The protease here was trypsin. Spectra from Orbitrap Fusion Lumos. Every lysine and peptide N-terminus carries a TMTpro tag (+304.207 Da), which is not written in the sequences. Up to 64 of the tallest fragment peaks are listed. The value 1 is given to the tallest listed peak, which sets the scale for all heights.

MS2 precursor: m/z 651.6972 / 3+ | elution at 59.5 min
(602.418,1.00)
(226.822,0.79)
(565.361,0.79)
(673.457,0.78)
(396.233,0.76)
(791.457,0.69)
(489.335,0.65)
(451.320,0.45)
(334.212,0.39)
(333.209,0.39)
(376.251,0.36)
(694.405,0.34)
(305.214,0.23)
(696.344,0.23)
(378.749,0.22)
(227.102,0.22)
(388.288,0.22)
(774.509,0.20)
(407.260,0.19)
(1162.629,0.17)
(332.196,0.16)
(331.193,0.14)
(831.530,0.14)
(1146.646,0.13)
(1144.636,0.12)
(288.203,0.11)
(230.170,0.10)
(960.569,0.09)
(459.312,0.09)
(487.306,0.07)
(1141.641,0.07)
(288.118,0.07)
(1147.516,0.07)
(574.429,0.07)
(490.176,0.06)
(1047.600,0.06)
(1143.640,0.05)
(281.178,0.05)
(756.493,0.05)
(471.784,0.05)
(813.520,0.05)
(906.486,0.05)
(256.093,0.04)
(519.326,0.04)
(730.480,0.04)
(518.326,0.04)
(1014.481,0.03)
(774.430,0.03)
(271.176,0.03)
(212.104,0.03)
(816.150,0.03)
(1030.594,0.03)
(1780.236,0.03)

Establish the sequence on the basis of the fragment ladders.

In neutral form, the 3+ precursor at m/z 651.6972 has a mass of 1952.070 Da.

y ladder from the C-terminus, baseline water + proton = 19.018:
y1 451.320: +432.302 = K(+304.21)
y2 565.361: +114.041 = N
y3 694.405: +129.044 = E
y4 791.457: +97.052 = P
y5 906.486: +115.029 = D
Delta (MH+ - last y): 1046.59 = residues not identified by this step

b ladder, starting at 1.007 for a proton, read from the N-terminus:
b1 376.251: +375.244 = A with the terminal +304.21
b2 489.335: +113.084 = L/I
b3 602.418: +113.083 = L/I
b4 673.457: +71.039 = A
b5 774.509: +101.052 = T
b6 831.530: +57.021 = G
b7 960.569: +129.039 = E
b8 1047.600: +87.031 = S
b9 1162.629: +115.029 = D

The peptide matched here is ALLATGESDPENK; its mass is calculated as 1952.071 Da. The masses do not tell L from I, so that choice is not read from the ladders.

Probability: 99%
Peak assignments: 451.320 [y(1)]; 565.361 [y(2)]; 694.405 [y(3)]; 791.457 [y(4)]; 396.233 [y(4)(2+)]; 906.486 [y(5)]; 376.251 [b(1)]; 489.335 [b(2)]; 602.418 [b(3)]; 673.457 [b(4)]; 774.509 [b(5)]; 831.530 [b(6)]; 960.569 [b(7)]; 1047.600 [b(8)]; 1162.629 [b(9)]; 774.430 [y(4)-NH3]; 756.493 [b(5)-H2O]; 813.520 [b(6)-H2O]; 574.429 [a(3)]; 227.102 [internal PE]; 288.118 [internal TGE]; 305.214 [tag ion]